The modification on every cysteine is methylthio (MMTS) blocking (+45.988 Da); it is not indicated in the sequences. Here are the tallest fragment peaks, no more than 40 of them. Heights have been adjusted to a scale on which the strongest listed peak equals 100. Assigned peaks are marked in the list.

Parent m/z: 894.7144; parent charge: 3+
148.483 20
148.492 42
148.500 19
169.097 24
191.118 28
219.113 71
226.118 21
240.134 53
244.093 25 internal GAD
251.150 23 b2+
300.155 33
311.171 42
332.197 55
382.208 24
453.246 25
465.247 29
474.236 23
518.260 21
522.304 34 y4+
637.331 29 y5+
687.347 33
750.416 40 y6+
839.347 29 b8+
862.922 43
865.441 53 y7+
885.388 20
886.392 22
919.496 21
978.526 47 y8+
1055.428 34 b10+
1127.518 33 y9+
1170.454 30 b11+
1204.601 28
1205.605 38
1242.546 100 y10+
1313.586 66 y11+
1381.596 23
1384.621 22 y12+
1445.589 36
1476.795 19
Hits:
#1 LHGADTEDSEDQAAN[Deamidated]CLDLDFVTR, low
Observed mass: 2681.121 Da

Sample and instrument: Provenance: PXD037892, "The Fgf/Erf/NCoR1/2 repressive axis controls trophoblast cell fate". Origin (species): Mus musculus. Sample details: strain: TSGFP trophoblast stem cell line; material: trophoblast stem cells; genotype: Tbl1x-3xFlag overexpression; treatment: PD0325901; dose: 3 µM; extract: anti-FLAG co-immunoprecipitation of nuclear extract, on-bead digest; method: Orbitrap Fusion Lumos. The digestion used trypsin. The method of fragmentation was HCD.